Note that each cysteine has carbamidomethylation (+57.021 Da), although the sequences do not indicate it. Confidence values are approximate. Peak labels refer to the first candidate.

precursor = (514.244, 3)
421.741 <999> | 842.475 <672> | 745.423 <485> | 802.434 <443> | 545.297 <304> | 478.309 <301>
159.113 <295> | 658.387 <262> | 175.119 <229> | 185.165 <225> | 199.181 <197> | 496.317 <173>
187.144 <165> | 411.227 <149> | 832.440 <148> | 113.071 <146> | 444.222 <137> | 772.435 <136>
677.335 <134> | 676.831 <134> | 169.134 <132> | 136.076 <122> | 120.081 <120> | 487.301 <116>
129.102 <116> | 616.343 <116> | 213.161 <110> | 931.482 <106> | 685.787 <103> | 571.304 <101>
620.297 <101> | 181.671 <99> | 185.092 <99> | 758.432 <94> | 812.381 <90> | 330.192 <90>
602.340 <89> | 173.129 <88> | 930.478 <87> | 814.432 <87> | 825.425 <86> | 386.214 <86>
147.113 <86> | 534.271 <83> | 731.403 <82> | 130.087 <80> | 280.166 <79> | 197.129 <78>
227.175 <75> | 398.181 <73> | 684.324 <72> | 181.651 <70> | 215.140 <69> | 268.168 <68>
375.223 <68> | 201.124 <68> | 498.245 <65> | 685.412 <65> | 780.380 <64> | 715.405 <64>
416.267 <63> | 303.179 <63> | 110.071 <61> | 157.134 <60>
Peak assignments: 175.119 y1, 303.179 y2, 416.267 y3, 487.301 y4, 616.343 y5, 758.432 y7, 930.478 y9, 534.271 y10^2+, 620.297 y12^2+, 676.831 y13^2+, 110.071 Imm-H, 677.335 y13^2+ iso1
Call: GMIGDHGDAAEAIQR, 90%
Mods: none
Explained intensity: 13%
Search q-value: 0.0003
Protein match: Uncharacterized protein Rv3788 (Rv3788, P9WKW7)
Position in protein: 41-55
Species: Mycobacterium tuberculosis
Observed mass: 1539.710 Da
Order not shown by the fragments: G1-M2, G4-D5, G7-D8

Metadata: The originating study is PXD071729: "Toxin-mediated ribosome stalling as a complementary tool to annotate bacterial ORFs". Species: Mycobacterium tuberculosis H37Rv. Cleaved with trypsin. Acquisition was done on Orbitrap Eclipse.